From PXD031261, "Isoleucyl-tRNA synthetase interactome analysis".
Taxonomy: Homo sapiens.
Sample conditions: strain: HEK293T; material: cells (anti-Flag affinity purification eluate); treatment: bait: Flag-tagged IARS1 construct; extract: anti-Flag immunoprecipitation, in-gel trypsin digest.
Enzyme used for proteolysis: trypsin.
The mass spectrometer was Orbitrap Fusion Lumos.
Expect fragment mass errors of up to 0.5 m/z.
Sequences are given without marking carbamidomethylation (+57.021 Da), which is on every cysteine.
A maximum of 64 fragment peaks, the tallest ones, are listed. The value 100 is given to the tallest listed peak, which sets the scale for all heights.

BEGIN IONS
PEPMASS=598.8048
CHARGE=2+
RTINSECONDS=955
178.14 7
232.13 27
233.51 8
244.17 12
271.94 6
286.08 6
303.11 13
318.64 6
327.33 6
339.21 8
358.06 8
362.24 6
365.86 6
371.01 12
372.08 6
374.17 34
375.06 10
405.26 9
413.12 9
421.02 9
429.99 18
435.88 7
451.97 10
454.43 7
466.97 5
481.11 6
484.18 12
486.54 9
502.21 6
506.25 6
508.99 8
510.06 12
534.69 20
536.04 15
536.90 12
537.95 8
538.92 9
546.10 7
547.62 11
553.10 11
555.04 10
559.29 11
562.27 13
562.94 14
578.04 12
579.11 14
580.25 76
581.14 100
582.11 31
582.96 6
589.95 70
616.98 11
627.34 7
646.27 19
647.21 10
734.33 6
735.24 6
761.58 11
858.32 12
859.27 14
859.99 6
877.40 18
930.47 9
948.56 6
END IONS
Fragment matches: {"232.13": "y2 +GR", "303.11": "y3 +A", "374.17": "y4 +A", "502.21": "y5 +Q", "559.29": "y6 +G", "646.27": "y7 +S", "858.32": "y9 +PD", "534.69": "y11^2 +PL", "339.21": "b3 +QPL", "286.08": "y3-NH3", "484.18": "y5-H2O", "877.40": "b9-NH3", "589.95": "precursor-H2O^2", "375.06": "y4+i", "647.21": "y7+i"}
First choice: QPLPDSGQAAGR
Certainty: almost certain
PTMs: none
Formula: C49H81N17O18
Monoisotopic mass: 1195.5945 Da
Intensity explained: 31%
Cleavages seen: 8 of 11
Source protein: Ras-associating and dilute domain-containing protein (RADIL, Q96JH8)
Taxon: Homo sapiens
Observed mass: 1195.595 Da
Order taken from the database: P2-L3, P4-D5, G11-R12